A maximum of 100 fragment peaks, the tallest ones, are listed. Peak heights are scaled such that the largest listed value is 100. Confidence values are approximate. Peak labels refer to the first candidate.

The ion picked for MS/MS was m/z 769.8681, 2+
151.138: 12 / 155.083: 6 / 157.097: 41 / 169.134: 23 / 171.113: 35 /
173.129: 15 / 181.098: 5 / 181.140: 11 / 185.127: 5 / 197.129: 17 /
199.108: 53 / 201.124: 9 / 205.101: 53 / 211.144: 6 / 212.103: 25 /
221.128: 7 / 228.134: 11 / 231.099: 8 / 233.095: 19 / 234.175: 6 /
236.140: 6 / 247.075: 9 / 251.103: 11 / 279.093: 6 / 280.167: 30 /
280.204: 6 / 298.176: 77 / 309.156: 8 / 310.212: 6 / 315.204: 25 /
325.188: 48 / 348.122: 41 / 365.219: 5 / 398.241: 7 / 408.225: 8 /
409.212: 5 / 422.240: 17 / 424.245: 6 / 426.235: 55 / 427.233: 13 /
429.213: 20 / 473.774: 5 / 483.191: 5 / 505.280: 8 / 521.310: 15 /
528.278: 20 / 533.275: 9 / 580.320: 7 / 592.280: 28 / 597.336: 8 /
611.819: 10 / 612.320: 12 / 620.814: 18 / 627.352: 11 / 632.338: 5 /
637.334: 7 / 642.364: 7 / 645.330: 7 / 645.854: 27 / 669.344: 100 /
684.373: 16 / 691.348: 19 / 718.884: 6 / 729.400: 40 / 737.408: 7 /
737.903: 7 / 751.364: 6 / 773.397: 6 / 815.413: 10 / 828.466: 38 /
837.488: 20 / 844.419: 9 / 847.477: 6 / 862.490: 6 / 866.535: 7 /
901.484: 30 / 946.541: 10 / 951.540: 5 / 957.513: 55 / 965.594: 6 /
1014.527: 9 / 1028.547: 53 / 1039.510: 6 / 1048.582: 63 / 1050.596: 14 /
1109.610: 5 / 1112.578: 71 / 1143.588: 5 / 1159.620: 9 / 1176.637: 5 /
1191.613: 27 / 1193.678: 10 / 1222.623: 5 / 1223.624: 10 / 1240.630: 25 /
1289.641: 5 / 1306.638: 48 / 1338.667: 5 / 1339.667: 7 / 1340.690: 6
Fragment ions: 181.140 (y1), 280.204 (y2), 642.364 (y5), 729.400 (y6), 828.466 (y7), 957.513 (y8), 1028.547 (y9), 1191.613 (y10), 1306.638 (y11), 233.095 (b2), 348.122 (b3), 205.101 (a2)
Interpretation: TMDYAEVSNTFVR(+6.02)
Chance of being right: 99%
Monoisotopic mass: 1537.7178 Da; Precursor error: +2.5 ppm; Matched intensity: 22%; Bond coverage: 9 of 12; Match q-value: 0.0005; Stretches of unproven order: T1-M2, N9-F11

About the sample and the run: Biological source: Homo sapiens. SILAC HAP1 lysates (RIPA, 500 mM NaCl, sonication) pooled 1:1:1, acetone precipitated, trypsin digested; diGly antibody or TiO2 enrichment, SCX fractionation, StageTips; nanoLC C18 55 cm, DDA top15 HCD on Orbitrap. Recorded for this sample: strain: HAP1; material: cells; dose: 5 µM; time: 4 hours; extract: diGly (ubiquitin remnant) peptide enrichment. Peptides were produced with trypsin as the protease. Measured on Q Exactive Plus (HCD).